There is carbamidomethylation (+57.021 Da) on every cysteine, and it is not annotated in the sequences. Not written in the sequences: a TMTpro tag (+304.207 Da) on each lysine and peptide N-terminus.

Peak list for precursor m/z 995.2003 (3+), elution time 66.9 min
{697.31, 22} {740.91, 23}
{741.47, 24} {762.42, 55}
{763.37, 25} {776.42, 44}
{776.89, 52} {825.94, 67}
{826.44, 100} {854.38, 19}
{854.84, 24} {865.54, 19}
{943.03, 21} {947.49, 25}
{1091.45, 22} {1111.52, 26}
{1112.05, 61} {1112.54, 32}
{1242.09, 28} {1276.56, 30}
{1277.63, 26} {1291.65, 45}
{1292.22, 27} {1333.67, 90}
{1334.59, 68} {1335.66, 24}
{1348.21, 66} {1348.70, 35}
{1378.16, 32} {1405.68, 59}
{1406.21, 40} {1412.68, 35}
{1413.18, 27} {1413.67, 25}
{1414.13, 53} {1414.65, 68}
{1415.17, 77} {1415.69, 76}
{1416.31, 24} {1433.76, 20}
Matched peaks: 697.31 (b8++), 740.91 (b9++), 762.42 (y6+), 763.37 (y6+ M+1), 776.42 (b10++), 826.44 (b11++), 854.84 (b12++), 865.54 (b3+), 947.49 (b14++), 1091.45 (y9+), 1112.05 (b17++), 1242.09 (b19++), 1276.56 (y11+), 1277.63 (y11+ M+1), 1291.65 (b20++), 1333.67 (y12+), 1334.59 (y12+ M+1), 1348.21 (b21++), 1405.68 (b22++)
Matches:
  GAKPTSGWSAVGGQTNNPYVLDR (confident)
Mods: only the fixed ones | Elemental formula: C119[13C]14H209N33[15N]4O40 | Theoretical neutral mass: 2982.5809 Da | Precursor error: -0.6 ppm | Share of listed intensity explained: 51% | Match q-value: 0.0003 | Species: Streptomyces formicae

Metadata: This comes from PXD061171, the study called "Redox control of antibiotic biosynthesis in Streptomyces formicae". Derived from Streptomyces formicae. Experimental condition: material: whole-cell biomass; medium: SFM agar; time: 5 days growth. Protease: trypsin. Fragmentation by CID; spectra measured on Orbitrap Eclipse. MS2 resolution: low (0.5 m/z tolerance).